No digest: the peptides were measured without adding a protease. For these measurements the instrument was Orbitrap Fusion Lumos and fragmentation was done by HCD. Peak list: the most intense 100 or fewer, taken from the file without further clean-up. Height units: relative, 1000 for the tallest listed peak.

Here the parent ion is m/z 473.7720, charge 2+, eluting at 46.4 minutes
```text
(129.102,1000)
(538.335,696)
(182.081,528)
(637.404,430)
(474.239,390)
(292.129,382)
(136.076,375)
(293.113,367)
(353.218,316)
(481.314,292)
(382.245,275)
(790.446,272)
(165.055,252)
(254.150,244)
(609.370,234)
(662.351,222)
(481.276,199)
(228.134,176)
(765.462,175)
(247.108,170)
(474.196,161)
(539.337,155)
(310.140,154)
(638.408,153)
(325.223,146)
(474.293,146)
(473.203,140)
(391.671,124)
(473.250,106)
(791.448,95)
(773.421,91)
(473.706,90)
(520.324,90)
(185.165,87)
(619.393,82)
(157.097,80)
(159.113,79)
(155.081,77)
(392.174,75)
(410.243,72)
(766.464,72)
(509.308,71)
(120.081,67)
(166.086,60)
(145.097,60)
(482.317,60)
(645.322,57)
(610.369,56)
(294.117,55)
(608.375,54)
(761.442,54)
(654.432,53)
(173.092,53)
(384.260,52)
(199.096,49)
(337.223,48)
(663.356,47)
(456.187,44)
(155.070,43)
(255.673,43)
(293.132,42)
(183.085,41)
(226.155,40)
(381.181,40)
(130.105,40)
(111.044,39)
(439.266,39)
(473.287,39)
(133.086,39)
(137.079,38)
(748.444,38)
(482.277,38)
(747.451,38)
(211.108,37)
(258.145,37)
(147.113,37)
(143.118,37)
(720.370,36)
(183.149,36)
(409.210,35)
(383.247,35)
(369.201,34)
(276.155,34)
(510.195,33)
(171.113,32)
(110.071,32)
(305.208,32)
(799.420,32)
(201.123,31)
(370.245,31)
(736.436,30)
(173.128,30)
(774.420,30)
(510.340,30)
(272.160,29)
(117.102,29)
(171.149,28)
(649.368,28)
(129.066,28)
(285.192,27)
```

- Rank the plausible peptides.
  1. GVKPGVVQY (0.99)

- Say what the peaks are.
  129.10 = a2; 538.34 = b6; 182.08 = y1; 637.40 = b7; 292.13 = y2-H2O; 136.08 = immonium Y; 293.11 = y2-NH3; 353.22 = int PGVV; 382.25 = b4; 790.45 = y7; 254.15 = int PGV; 662.35 = y6; 481.28 = int PGVVQ; 228.13 = int VQ; 765.46 = b8; 539.34 = b6 isotope; 310.14 = y2; 638.41 = b7 isotope; 325.22 = int VKP; 791.45 = y7 isotope; 773.42 = y7-NH3; 520.32 = b6-H2O; 619.39 = b7-H2O; 157.10 = b2; 155.08 = int PG; 766.46 = b8 isotope; 645.32 = y6-NH3; 294.12 = y2-NH3 isotope; 663.36 = y6 isotope; 293.13 = y2-H2O isotope; 183.09 = y1 isotope; 226.16 = int KP; 130.11 = a2 isotope; 439.27 = b5; 137.08 = immonium Y isotope; 482.28 = int PGVVQ isotope; 747.45 = b8-H2O; 409.21 = y3; 383.25 = b4 isotope; 774.42 = y7-NH3 isotope; 510.34 = a6; 285.19 = b3

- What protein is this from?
  CAP-Gly domain-containing linker protein 2 (CLIP2, Q9UDT6), residues 89 to 97.

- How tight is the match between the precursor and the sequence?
  The calculated value is m/z 473.7715, and the resulting error is +1.1 ppm.